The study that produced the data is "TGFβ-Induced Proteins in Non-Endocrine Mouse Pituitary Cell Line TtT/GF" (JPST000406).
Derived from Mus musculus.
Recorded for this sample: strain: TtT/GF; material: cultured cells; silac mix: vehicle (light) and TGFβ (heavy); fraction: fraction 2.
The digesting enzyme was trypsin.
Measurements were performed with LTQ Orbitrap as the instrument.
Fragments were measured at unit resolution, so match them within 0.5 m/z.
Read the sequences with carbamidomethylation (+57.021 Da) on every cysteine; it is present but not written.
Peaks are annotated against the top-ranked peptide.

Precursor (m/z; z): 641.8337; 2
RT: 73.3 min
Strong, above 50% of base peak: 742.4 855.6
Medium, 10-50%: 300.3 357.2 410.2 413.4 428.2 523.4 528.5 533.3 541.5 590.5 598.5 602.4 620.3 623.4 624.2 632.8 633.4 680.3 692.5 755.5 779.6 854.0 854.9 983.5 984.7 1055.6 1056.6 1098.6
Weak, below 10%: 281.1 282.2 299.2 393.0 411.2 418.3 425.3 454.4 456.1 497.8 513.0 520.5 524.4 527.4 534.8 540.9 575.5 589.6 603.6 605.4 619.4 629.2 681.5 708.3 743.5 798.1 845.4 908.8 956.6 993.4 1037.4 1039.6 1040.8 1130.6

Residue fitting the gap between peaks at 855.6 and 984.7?
A residue mass of 129.0, that of glutamate (E), matches the observed gap of 129.1.

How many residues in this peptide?
11 residues.

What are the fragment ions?
281.1 b3-18
299.2 b3
300.3 y2
410.2 b4-18
413.4 y3
428.2 b4
523.4 b5-18
528.5 y4
541.5 b5
598.5 y10^2
623.4 b6-17
632.8 p-18^2
742.4 y6
743.5 y6 13C
755.5 b7
855.6 y7
983.5 b9
984.7 y8
1098.6 y9
1130.6 b10

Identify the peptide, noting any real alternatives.
#1 SPNELVDDLFK(+6): confident

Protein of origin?
NSFL1 cofactor p47 (Nsfl1c, Q9CZ44), residues 114 to 124.